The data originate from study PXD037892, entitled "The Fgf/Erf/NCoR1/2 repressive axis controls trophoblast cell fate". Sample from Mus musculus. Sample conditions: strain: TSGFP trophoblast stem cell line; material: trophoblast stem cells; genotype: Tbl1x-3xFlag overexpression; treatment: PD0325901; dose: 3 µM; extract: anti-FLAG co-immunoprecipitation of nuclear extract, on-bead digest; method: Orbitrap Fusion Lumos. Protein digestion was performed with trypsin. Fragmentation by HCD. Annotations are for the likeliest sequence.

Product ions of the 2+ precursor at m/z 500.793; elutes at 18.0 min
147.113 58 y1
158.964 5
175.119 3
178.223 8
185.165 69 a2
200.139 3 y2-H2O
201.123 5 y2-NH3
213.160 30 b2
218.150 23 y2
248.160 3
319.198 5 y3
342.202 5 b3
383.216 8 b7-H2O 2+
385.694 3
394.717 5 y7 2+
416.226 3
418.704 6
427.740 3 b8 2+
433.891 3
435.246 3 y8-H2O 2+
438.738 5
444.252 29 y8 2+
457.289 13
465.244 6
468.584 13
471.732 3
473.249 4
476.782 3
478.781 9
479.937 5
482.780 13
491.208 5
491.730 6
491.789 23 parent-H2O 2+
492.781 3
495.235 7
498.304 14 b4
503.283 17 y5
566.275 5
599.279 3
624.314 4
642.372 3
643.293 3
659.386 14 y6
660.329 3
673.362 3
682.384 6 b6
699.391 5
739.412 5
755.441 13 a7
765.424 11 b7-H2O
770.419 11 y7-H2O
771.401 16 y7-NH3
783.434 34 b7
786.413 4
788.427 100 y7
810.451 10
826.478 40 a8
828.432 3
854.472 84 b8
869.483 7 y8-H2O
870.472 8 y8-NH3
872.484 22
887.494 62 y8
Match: IVERPSTAK (secure, 99%)
Mods: none
Calculated mass: 999.5713 Da
Intensity explained: 78%
Cleavages seen: 7 of 8
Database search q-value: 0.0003
Specificity: one end was not made by the enzyme